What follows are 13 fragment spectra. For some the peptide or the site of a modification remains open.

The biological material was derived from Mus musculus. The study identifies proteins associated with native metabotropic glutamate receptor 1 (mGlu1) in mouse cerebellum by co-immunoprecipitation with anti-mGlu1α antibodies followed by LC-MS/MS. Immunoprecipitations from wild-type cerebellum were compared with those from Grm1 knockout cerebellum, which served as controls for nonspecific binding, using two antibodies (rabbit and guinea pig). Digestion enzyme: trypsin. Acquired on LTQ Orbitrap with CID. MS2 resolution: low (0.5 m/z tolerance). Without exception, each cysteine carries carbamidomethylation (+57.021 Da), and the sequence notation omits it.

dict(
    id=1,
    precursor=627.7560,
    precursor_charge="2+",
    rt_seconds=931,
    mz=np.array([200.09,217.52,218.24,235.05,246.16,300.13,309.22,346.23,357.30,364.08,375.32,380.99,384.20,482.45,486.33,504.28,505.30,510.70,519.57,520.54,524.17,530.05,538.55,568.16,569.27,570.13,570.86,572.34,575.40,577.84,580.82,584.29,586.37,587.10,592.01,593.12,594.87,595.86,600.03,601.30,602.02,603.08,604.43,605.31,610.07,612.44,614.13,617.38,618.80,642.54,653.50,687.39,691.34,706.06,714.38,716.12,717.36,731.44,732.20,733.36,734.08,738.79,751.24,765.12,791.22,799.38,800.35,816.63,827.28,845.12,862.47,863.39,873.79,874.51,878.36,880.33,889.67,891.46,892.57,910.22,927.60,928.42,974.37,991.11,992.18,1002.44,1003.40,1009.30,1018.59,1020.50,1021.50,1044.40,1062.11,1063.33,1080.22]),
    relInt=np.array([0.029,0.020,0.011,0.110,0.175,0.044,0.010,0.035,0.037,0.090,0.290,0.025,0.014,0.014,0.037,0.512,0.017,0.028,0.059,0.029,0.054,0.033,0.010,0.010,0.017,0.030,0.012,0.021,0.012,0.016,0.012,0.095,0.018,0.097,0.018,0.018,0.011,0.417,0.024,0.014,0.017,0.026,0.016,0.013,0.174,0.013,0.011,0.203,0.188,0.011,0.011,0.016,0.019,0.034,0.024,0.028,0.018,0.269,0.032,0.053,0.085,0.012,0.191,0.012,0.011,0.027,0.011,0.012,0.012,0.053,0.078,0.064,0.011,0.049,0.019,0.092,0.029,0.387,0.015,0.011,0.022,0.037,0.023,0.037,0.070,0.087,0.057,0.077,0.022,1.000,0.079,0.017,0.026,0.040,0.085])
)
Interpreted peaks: {"246.16": "y2", "375.32": "y3", "504.28": "y4", "617.38": "y5", "731.44": "y6", "891.46": "y7", "1020.50": "y8", "510.70": "y8(2+)", "584.29": "y9(2+)", "235.05": "b2", "364.08": "b3", "524.17": "b4", "751.24": "b6", "880.33": "b7", "1009.30": "b8", "486.33": "y4-H2O", "714.38": "y6-NH3", "1002.44": "y8-H2O", "346.23": "b3-H2O", "733.36": "b6-H2O", "1063.33": "b9-NH3", "618.80": "precursor-H2O(2+)", "505.30": "y4 iso1", "892.57": "y7 iso1", "1021.50": "y8 iso1"}
Candidate: SM(ox)ECNLEEAR (confidence 0.99)
Protein: Homer protein homolog 3 (Homer3, Q99JP6)
Organism: Mus musculus
Residues the ladder does not order: A9-R10

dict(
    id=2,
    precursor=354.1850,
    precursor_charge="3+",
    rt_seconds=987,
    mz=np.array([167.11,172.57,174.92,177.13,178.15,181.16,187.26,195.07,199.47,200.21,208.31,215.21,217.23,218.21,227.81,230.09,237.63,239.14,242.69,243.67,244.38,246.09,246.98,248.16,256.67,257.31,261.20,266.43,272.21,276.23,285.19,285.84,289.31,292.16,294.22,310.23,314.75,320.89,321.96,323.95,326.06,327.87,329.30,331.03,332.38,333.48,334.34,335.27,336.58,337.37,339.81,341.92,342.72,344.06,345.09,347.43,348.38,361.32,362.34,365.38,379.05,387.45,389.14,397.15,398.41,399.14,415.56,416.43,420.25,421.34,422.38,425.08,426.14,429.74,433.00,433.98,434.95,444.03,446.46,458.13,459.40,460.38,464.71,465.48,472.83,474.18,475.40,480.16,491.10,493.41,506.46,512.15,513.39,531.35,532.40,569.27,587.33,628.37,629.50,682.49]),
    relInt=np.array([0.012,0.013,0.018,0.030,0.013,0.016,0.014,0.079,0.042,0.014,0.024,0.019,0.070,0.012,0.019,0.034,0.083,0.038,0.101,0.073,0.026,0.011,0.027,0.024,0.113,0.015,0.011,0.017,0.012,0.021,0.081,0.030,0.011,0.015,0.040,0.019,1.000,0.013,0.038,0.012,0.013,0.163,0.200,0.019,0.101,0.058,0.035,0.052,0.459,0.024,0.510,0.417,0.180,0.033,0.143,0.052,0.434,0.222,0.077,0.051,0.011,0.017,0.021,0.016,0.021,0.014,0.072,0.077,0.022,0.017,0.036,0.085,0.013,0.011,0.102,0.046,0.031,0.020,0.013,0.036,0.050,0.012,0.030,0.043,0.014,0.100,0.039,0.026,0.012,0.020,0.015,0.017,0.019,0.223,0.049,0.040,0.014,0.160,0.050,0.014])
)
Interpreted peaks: {"361.32": "y2", "474.18": "y3", "237.63": "y3(2+)", "531.35": "y4", "628.37": "y5", "314.75": "y5(2+)", "195.07": "b2", "332.38": "b3", "256.67": "b5-H2O(2+)", "285.19": "b6-H2O(2+)", "341.92": "b7-H2O(2+)", "348.38": "precursor-H2O(3+)", "362.34": "y2 iso1", "532.40": "y4 iso1", "629.50": "y5 iso1"}
Candidate: GHHTPGLWR (confidence 0.99)
Protein: Rho guanine nucleotide exchange factor 33 (Arhgef33, Q8BW86)
Organism: Mus musculus
Residues the ladder does not order: G1-H2, W8-R9

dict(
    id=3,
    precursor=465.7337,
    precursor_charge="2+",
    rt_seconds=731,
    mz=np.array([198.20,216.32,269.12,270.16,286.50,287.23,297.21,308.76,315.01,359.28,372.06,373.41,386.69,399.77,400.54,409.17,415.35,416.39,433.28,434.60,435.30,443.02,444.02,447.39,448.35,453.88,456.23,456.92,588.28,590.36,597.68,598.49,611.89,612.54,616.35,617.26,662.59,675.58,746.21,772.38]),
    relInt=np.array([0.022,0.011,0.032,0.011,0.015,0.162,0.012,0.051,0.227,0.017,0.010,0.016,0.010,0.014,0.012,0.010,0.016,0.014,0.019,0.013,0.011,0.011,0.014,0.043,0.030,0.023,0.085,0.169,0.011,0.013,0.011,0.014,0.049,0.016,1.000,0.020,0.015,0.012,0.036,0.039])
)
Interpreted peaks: {"616.35": "y6", "308.76": "y6(2+)", "772.38": "y8", "315.01": "b4", "198.20": "b3-H2O", "287.23": "a4", "456.92": "precursor-H2O(2+)", "617.26": "y6 iso1"}
Candidate: ASGVPEAGSR (confidence 0.90)
Protein: Protein shisa-6 (Shisa6, Q3UH99)
Organism: Mus musculus
Residues the ladder does not order: A1-S2, G3-V4, P5-R10

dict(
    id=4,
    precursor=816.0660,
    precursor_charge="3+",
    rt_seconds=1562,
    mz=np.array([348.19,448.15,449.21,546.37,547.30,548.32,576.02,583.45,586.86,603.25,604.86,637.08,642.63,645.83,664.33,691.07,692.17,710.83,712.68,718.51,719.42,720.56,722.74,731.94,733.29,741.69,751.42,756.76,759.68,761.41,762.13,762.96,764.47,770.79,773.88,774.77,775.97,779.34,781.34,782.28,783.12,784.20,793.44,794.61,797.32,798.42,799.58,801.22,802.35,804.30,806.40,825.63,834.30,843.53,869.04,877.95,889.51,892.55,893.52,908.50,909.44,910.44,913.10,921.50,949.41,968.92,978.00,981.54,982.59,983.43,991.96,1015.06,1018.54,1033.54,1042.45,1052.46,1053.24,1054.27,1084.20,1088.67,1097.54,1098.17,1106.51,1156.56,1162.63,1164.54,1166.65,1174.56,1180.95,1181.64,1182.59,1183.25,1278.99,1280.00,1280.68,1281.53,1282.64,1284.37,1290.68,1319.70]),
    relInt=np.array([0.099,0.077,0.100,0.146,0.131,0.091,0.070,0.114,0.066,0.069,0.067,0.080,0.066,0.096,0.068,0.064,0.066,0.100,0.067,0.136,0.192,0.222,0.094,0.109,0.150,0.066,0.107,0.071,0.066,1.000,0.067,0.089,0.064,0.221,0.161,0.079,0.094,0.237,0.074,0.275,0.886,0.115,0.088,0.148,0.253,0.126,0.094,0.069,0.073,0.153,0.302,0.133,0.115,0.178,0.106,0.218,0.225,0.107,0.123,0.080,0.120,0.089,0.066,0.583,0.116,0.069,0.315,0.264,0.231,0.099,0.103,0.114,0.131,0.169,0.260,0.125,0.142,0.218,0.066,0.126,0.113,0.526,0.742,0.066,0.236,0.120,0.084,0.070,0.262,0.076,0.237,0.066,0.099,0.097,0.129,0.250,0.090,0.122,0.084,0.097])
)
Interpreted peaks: {"761.41": "y7", "889.51": "y8", "1018.54": "y9", "1162.63": "y11", "1290.68": "y12", "645.83": "y12(2+)", "877.95": "y16(2+)", "921.50": "y17(2+)", "978.00": "y18(2+)", "1106.51": "y20(2+)", "692.17": "b6", "793.44": "b7", "1156.56": "b10", "779.34": "b14(2+)", "843.53": "b15(2+)", "991.96": "b18(2+)", "1084.20": "b20-H2O(2+)", "1042.45": "b19(2+) or y19(2+)"}
Candidate: SM(ox)QELSTLHIQGSEQPSLTTSR (confidence 0.99)
Protein: A-type voltage-gated potassium channel KCND3 (Kcnd3, Q9Z0V1)
Organism: Mus musculus
Residues the ladder does not order: S1-M2, Q3-E4, L8-I10, G12-S13, P16-L18, T19-R22

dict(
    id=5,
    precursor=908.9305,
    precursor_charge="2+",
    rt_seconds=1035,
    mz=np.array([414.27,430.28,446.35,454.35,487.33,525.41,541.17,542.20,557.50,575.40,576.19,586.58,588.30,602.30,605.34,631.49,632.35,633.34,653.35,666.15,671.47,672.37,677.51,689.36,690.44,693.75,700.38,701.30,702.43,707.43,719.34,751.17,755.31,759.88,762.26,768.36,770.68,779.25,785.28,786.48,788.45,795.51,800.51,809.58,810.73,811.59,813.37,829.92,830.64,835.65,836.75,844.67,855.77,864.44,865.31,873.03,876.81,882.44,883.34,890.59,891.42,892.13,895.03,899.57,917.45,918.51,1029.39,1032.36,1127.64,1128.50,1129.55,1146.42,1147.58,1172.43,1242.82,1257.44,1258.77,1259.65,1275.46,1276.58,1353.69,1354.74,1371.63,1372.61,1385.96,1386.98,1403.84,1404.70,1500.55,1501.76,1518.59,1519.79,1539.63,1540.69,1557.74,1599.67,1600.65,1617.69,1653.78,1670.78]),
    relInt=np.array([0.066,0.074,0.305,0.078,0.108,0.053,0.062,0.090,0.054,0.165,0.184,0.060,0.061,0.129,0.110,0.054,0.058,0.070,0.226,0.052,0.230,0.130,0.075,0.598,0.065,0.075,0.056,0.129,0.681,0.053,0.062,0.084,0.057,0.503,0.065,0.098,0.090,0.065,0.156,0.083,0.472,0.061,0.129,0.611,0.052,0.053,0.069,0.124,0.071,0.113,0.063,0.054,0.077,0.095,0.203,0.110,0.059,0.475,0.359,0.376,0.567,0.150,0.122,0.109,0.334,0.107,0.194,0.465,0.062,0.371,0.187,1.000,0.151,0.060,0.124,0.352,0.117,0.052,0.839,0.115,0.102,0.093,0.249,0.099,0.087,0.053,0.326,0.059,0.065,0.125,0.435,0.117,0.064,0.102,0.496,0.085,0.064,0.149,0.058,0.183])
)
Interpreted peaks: {"446.35": "y4", "575.40": "y5", "689.36": "y6", "788.45": "y7", "917.45": "y8", "1032.36": "y9", "1146.42": "y10", "1275.46": "y11", "1403.84": "y12", "702.43": "y12(2+)", "1518.59": "y13", "759.88": "y13(2+)", "1617.69": "y14", "809.58": "y14(2+)", "414.27": "b4", "542.20": "b5", "671.47": "b6", "785.28": "b7", "1029.39": "b9", "1128.50": "b10", "1371.63": "b12", "1557.74": "b14", "1670.78": "b15", "1500.55": "y13-H2O", "1501.76": "y13-NH3", "1599.67": "y14-H2O", "525.41": "b5-NH3", "653.35": "b6-H2O", "768.36": "b7-NH3", "882.44": "b8-H2O", "1353.69": "b12-H2O", "1539.63": "b14-H2O", "1540.69": "b14-NH3", "1653.78": "b15-NH3", "672.37": "b6 iso1", "690.44": "y6 iso1", "918.51": "y8 iso1", "1129.55": "b10 iso1", "1147.58": "y10 iso1", "1276.58": "y11 iso1", "1354.74": "b12-H2O iso1", "1372.61": "b12 iso1", "1404.70": "y12 iso1"}
Candidate: AQVDKENDEVNEGELK (confidence 0.99)
Protein: Short transient receptor potential channel 3 (Trpc3, Q9QZC1)
Organism: Mus musculus
Residues the ladder does not order: A1-Q2, G13-E14

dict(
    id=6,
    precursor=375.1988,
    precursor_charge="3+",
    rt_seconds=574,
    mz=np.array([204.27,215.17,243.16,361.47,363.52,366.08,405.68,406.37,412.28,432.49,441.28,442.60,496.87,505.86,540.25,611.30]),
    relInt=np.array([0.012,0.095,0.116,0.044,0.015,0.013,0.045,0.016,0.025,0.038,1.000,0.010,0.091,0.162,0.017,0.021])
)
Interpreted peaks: {"412.28": "y4", "611.30": "y6", "405.68": "y8(2+)", "441.28": "y9(2+)", "505.86": "y10(2+)", "243.16": "b2", "496.87": "y10-H2O(2+)", "215.17": "a2"}
Candidate: LEAAQAQAHGK (confidence 0.99)
Protein: Rho guanine nucleotide exchange factor 33 (Arhgef33, Q8BW86)
Organism: Mus musculus
Residues the ladder does not order: A4-Q5, A6-Q7, A8-K11

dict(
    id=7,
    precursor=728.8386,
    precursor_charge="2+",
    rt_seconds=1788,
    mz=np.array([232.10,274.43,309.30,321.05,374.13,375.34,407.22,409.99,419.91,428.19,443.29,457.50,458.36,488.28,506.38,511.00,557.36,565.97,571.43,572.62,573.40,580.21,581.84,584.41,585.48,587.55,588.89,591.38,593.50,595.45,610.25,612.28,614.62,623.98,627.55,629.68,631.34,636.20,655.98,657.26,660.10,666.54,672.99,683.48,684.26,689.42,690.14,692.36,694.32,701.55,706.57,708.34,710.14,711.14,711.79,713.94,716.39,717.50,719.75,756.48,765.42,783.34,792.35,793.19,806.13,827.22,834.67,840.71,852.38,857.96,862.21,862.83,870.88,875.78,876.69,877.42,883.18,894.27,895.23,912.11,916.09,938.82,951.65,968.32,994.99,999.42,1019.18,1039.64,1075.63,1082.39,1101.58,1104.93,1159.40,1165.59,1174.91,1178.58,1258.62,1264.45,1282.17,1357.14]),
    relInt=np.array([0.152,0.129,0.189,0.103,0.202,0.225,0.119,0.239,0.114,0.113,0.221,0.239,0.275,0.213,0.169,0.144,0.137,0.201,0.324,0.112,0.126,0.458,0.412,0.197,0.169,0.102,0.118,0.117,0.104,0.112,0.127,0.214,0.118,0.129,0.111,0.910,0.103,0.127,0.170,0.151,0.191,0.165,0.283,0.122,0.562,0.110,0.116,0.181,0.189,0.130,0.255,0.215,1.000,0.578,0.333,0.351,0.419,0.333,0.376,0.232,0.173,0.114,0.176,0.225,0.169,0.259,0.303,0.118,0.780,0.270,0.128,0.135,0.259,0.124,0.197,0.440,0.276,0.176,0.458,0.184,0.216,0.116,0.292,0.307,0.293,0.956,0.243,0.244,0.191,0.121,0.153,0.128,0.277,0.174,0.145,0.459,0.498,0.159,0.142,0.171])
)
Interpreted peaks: {"375.34": "y3", "506.38": "y4", "692.36": "y6", "852.38": "y7", "999.42": "y8", "1159.40": "y9", "580.21": "y9(2+)", "1258.62": "y10", "629.68": "y10(2+)", "458.36": "b4", "765.42": "b6", "894.27": "b7", "1082.39": "b9", "488.28": "y4-H2O", "1165.59": "b10-H2O", "719.75": "precursor-H2O(2+)"}
Candidate: VVVCFCEGMTVR (confidence 0.99)
Protein: Metabotropic glutamate receptor 1 (Grm1, P97772)
Organism: Mus musculus
Residues the ladder does not order: T10-R12

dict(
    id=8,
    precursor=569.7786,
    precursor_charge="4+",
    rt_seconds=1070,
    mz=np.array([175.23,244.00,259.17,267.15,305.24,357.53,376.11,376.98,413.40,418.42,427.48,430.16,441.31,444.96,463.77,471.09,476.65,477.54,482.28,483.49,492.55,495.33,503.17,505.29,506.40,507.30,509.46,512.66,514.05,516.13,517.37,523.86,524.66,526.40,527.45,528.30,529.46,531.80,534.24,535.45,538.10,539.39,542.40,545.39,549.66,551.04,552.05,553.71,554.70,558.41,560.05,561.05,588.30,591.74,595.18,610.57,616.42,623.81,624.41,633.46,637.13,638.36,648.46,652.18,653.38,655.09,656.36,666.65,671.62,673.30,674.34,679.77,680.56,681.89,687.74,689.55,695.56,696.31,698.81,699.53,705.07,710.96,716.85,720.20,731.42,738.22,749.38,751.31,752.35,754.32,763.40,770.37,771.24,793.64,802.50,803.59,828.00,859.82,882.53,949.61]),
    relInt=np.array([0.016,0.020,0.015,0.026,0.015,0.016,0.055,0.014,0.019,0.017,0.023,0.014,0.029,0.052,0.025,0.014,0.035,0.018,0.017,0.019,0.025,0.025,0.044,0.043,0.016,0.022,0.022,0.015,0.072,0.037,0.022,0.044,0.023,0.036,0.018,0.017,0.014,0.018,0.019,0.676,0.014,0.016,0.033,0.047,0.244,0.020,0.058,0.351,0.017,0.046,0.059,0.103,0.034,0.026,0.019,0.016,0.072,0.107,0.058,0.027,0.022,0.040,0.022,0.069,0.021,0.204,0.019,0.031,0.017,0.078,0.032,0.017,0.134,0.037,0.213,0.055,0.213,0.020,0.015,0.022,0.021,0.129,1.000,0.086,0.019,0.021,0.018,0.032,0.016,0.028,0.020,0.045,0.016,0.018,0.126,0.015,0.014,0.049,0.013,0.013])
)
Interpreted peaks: {"505.29": "y5", "652.18": "y6", "751.31": "y7", "523.86": "y10(2+)", "623.81": "y12(2+)", "680.56": "y13(2+)", "802.50": "y15(2+)", "535.45": "y15(3+)", "859.82": "y16(2+)", "687.74": "y19(3+)", "716.85": "y20(3+)", "673.30": "b6", "770.37": "b7", "655.09": "b6-H2O or y18(3+)", "710.96": "y20-H2O(3+) or y20-NH3(3+)", "506.40": "y5 iso1", "653.38": "y6 iso1", "674.34": "b6 iso1", "752.35": "y7 iso1", "771.24": "b7 iso1"}
Candidate: KSVDKDPM(ox)LLSGTHVM(ox)EGSGR (confidence 0.99)
Protein: Plasma membrane calcium-transporting ATPase 2 (Atp2b2, Q9R0K7)
Organism: Mus musculus
Residues the ladder does not order: V3-K5, L10-S11, G12-H14, E17-R21

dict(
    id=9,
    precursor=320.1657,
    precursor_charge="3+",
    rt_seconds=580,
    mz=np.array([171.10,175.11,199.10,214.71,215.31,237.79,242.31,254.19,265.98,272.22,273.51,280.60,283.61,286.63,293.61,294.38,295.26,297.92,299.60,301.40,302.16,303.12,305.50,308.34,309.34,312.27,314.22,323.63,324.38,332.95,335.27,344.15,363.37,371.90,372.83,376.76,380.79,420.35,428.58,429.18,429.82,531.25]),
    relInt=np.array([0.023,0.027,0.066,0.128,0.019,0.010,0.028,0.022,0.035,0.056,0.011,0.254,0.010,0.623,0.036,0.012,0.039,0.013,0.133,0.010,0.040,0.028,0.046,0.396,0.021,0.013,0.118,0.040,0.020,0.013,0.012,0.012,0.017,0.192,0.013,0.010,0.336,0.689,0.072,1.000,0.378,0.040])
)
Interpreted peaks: {"175.11": "y1", "214.71": "y3(2+)", "371.90": "y5(2+)", "429.18": "y6(2+)", "286.63": "y6(3+)", "531.25": "b4", "280.60": "y6-H2O(3+)", "199.10": "b2-H2O"}
Candidate: TDQWPRR (confidence 0.35)

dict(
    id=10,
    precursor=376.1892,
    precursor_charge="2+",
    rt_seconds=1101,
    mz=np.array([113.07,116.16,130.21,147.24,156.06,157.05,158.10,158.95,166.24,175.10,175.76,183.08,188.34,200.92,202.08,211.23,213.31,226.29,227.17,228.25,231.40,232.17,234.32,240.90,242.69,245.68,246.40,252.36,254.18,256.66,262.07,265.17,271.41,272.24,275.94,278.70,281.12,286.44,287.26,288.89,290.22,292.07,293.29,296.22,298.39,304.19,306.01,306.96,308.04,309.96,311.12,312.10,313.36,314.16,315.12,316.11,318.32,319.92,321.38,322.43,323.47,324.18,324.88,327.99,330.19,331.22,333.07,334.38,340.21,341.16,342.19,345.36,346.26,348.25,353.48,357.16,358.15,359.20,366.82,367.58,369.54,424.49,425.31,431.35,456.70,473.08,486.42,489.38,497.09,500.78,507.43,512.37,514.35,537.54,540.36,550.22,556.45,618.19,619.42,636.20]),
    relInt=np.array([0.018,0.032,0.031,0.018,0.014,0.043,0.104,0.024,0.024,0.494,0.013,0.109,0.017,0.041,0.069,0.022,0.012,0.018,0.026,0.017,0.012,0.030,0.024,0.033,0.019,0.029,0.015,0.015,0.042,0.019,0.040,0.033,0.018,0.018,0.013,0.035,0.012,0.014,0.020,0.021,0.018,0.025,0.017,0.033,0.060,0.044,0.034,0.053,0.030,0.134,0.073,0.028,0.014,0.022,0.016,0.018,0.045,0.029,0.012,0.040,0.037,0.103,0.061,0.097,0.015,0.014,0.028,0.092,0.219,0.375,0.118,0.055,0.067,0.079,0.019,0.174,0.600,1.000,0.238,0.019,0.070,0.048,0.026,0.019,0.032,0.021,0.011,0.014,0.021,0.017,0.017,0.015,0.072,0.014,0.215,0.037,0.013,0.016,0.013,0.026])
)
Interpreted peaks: no ion series assigned
Candidate: no reliable match

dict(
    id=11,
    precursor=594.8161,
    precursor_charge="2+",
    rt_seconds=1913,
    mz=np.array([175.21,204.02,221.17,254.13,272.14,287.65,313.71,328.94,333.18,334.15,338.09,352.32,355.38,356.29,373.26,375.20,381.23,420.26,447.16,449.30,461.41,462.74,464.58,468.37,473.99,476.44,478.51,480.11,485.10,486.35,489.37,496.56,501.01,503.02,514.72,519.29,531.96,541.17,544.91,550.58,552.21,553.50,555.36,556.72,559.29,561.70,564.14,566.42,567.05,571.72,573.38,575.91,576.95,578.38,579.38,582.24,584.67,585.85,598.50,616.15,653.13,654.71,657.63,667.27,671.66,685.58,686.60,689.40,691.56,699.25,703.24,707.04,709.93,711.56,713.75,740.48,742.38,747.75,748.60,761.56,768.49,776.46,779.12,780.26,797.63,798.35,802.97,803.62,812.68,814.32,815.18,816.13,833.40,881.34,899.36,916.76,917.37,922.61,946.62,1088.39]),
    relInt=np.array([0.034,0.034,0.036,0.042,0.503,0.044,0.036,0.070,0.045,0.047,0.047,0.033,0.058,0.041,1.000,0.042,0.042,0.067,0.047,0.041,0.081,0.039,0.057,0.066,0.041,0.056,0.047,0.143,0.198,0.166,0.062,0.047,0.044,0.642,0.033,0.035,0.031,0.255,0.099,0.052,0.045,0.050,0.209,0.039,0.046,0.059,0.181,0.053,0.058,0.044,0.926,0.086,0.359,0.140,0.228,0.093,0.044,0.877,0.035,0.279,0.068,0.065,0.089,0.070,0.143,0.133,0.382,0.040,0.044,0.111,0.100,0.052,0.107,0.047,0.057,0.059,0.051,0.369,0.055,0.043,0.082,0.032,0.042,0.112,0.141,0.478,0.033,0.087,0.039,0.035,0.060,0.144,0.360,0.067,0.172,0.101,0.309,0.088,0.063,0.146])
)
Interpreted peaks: {"175.21": "y1", "272.14": "y2", "373.26": "y3", "486.35": "y4", "375.20": "b4", "703.24": "b7", "917.37": "b9", "254.13": "y2-H2O", "468.37": "y4-H2O", "798.35": "b8-H2O", "899.36": "b9-H2O", "585.85": "precursor-H2O(2+)"}
Candidate: ESASTQVITPR (confidence 0.70)

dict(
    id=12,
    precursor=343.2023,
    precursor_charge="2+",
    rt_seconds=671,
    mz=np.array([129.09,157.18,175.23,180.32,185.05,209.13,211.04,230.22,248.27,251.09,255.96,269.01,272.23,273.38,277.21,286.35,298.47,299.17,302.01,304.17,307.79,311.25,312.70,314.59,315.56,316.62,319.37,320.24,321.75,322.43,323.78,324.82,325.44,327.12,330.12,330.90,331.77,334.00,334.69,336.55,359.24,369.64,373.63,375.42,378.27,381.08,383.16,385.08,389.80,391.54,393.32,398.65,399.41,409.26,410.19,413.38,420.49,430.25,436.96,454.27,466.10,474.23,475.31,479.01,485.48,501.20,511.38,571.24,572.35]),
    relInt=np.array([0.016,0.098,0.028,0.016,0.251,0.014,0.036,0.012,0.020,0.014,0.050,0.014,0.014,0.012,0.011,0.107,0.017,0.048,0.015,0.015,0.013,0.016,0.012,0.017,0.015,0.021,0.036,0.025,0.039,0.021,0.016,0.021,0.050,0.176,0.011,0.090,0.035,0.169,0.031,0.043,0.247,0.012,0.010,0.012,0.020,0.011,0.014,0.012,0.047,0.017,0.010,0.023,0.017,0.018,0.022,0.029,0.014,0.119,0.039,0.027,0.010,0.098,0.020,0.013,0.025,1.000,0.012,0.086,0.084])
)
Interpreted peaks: {"175.23": "y1", "359.24": "y3", "430.25": "y4", "501.20": "y5", "185.05": "b2", "327.12": "b4", "157.18": "a2", "299.17": "a4", "334.00": "precursor-H2O(2+)"}
Candidate: LAAAPSR (confidence 0.70)

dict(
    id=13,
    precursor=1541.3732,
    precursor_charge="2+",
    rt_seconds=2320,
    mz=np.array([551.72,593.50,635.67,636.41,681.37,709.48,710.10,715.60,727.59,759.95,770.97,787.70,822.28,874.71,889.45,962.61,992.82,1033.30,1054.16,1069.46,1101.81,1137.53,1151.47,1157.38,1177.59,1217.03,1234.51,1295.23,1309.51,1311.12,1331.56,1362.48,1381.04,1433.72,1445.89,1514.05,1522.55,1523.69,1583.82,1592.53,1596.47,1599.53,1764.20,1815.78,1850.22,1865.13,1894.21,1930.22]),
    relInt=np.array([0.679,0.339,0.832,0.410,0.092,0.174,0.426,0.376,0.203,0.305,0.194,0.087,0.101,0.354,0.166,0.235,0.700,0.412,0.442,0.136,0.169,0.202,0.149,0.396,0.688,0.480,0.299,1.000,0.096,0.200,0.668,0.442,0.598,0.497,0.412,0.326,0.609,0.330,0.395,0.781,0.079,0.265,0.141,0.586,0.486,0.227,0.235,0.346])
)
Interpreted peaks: no ion series assigned
Candidate: not identified